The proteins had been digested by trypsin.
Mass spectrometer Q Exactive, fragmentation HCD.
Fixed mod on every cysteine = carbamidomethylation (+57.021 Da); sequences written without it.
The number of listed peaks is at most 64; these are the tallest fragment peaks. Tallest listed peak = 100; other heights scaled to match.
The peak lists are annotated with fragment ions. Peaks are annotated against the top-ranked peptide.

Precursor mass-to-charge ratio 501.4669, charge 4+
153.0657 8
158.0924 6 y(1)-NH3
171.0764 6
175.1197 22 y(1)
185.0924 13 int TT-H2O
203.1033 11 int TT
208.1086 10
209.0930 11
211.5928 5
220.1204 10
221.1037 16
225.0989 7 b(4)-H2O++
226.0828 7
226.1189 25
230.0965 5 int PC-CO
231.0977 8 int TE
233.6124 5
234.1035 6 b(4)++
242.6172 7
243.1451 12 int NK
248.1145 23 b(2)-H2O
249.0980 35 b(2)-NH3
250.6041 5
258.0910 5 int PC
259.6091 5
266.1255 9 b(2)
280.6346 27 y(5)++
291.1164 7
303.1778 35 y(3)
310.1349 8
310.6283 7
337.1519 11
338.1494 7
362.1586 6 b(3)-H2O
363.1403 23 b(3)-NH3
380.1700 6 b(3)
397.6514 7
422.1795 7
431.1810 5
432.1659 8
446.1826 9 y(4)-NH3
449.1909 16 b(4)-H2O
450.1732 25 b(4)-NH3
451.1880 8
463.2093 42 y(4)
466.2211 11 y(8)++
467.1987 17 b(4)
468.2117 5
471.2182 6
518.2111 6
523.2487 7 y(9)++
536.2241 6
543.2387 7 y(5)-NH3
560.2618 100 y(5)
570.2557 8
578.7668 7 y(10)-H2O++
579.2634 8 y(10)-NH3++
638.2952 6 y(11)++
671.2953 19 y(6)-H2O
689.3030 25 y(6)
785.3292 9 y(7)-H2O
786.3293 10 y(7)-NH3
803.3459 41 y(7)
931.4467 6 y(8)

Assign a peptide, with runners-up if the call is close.
QHNSCTTENKNEPCGAR
How sure: 99%

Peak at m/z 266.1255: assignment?
m/z: 266.1255 | Ion: b(2) | Description: the first 2 residues (QH), charge 1+

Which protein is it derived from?
Integrin alpha-1 (ITGA1, P56199), residues 554 to 570.